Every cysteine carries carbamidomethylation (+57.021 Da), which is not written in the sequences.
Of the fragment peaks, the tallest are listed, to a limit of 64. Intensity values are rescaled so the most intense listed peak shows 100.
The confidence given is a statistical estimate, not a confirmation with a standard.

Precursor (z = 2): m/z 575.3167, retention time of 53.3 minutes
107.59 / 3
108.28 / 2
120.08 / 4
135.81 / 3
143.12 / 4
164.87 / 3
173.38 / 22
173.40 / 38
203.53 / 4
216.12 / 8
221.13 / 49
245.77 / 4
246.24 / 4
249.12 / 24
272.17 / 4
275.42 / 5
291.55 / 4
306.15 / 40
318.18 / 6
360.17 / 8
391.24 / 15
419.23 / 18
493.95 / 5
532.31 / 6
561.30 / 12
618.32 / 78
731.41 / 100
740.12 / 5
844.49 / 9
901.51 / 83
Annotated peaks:
m/z 272.17: y2 +PR
m/z 561.30: y5 +STT
m/z 618.32: y6 +G
m/z 731.41: y7 +L
m/z 844.49: y8 +I
m/z 901.51: y9 +G
m/z 249.12: b2 +TF
m/z 306.15: b3 +G
m/z 419.23: b4 +I
m/z 532.31: b5 +L
m/z 221.13: a2
m/z 391.24: a4
m/z 318.18: internal FGI
m/z 120.08: Imm-F
Suggested sequence: TFGILGSTTPR
Estimated probability: 0.99
Formula: C51H84N14O16 | Precursor mass error: -0.1 ppm | Share of listed intensity explained: 78% | Protein match: Putative xanthine dehydrogenase subunit A (pucA, A0A0D8FWN5) | Organism: Ferrimicrobium acidiphilum | Order taken from the database: T1-F2, S7-T9, P10-R11

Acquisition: Sample organism: Ferrimicrobium acidiphilum DSM 19497. Conditions of this sample: run type: fraction series; strain: DSM 19497; material: cells; fraction: basic reverse phase fraction 12. The proteins were cleaved with trypsin. The spectra come from Orbitrap Fusion, and fragmentation was by HCD.